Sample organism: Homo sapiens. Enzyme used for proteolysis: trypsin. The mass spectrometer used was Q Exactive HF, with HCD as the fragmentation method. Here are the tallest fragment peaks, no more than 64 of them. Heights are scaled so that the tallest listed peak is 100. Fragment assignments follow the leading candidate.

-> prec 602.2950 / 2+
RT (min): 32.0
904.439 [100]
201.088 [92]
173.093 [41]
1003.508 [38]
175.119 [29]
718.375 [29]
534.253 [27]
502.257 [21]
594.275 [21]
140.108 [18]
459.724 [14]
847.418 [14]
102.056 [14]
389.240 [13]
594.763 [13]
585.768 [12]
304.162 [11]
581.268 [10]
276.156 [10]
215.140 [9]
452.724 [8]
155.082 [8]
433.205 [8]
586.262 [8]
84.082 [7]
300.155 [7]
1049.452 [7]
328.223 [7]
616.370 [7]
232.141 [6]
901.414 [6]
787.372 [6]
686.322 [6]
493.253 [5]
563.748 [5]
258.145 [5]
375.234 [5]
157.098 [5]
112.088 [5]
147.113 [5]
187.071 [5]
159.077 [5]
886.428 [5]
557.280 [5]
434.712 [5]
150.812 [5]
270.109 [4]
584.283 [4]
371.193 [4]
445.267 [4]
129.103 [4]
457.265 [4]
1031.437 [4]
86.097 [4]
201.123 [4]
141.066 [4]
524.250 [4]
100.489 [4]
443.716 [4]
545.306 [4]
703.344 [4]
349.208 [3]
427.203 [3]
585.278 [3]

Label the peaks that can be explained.
904.439 y7, 201.088 b2, 173.093 a2, 1003.508 y8, 175.119 y1, 718.375 y5, 534.253 y4, 502.257 y8++, 847.418 y6, 102.056 Imm-E, 304.162 y2, 452.724 y7++, 433.205 y3, 300.155 b3, 493.253 y8-H2O++, 157.098 internal VG, 112.088 Imm-R-NH3, 187.071 internal GE, 159.077 internal GE-CO, 886.428 y7-H2O, 371.193 internal GEK(+56.03), 129.103 internal VG-CO, 443.716 y7-H2O++

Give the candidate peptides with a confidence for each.
1. AEVGEK(+56.03)TEER	0.90